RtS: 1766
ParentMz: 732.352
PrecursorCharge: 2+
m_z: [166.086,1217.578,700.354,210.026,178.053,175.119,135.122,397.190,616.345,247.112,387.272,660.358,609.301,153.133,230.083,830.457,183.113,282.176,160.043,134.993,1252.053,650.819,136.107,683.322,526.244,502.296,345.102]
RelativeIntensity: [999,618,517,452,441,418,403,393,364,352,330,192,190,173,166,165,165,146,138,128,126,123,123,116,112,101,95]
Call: VM[Oxidation]EEEGLK[Label:13C(6)]DEEK[Label:13C(6)]
Certainty: 99%
PTMs: oxidation on M2, a heavy SILAC label on K8 and a heavy SILAC label on K12; Chemical formula: C47[13C]12H98N14O26S; Calculated mass: 1462.6900 Da; Bond coverage: 6 of 11; Protein's organism: Mus musculus; Neutral mass: 1462.689 Da
Fragment matches: 153.133 [y1] | 282.176 [y2] | 526.244 [y4] | 660.358 [y5] | 830.457 [y7] | 1217.578 [y10] | 609.301 [y10 2+] | 247.112 [b2] | 135.122 [y1-H2O] | 136.107 [y1-NH3] | 183.113 [b2-CH4SO] | 700.354 [precursor-CH4SO 2+]

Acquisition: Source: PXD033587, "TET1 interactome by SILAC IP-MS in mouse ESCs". Origin (species): Mus musculus. Experimental condition: material: embryonic stem cells; silac mix: Tet1 FLAG IP (light) vs empty vector IP (heavy). Proteins were cut into peptides with trypsin. Acquisition: HCD on LTQ Orbitrap Velos.